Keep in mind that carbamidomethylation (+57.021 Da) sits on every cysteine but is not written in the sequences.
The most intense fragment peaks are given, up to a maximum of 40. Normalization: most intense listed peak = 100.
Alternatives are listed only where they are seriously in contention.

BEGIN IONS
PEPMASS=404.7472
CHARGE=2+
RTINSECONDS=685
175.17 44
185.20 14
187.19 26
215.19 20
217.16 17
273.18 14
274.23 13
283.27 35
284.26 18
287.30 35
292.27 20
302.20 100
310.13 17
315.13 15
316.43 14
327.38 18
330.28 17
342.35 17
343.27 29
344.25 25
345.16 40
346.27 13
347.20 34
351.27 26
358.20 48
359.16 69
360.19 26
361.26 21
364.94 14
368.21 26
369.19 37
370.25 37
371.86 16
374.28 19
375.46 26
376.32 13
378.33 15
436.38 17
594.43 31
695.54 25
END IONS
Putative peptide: ITQAEIK(+6)
Estimated probability: 0.25
Assigned peaks: 594.43 y5, 695.54 y6, 215.19 b2, 343.27 b3, 378.33 y3-NH3, 187.19 a2, 315.13 a3

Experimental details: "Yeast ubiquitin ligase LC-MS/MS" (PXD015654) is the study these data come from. The sample was prepared from Saccharomyces cerevisiae. Sample details: material: cells; medium: synthetic complete medium (SILAC light/heavy); time: early logarithmic phase. The peptides result from digestion with trypsin. Acquisition details: instrument LTQ Orbitrap Velos, fragmentation CID. Fragments were measured at unit resolution, so match them within 0.5 m/z.